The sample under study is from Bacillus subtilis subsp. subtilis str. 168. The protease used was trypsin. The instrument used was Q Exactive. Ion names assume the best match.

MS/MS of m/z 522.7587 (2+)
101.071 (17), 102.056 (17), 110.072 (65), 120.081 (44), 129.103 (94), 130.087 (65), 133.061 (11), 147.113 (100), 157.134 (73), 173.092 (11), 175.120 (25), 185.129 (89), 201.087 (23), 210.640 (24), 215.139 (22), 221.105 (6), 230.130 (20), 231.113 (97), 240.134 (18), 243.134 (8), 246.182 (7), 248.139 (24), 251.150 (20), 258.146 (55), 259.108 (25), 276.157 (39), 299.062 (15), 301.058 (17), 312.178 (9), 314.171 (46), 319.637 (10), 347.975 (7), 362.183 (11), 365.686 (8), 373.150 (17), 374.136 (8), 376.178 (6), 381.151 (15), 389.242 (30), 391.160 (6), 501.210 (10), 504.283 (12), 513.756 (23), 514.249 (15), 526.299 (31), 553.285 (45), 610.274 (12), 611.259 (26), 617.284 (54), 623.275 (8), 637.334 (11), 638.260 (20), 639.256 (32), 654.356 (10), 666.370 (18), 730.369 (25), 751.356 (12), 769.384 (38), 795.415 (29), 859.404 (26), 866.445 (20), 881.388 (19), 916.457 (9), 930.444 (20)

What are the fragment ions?
y1	147.113
y2	276.157
y3	389.242
y4	526.299
y5	654.356
y6	769.384
y7	916.457
b3	391.160
y1-H2O	129.103
y1-NH3	130.087
y2-H2O	258.146
y5-NH3	637.334
b2-NH3	259.108
b3-H2O	373.150
b3-NH3	374.136
b4-H2O	501.210
b5-H2O	638.260
b5-NH3	639.256
b5-H2O 2+	319.637
b6-H2O	751.356
b6-H2O 2+	376.178
b7-NH3	881.388
a1	101.071
a2	248.139
parent-H2O 2+	513.756
parent-NH3 2+	514.249
int(LE-CO)	215.139
int(LE)	243.134
int(HL)	251.150
int(DQH)	381.151
immonium E	102.056
immonium H	110.072
immonium F	120.081

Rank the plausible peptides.
QFDQHLEK
Chance of being right: 0.99

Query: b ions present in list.
b3.

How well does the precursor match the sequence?
Using the theoretical m/z of 522.7591, one obtains an error of -0.7 ppm.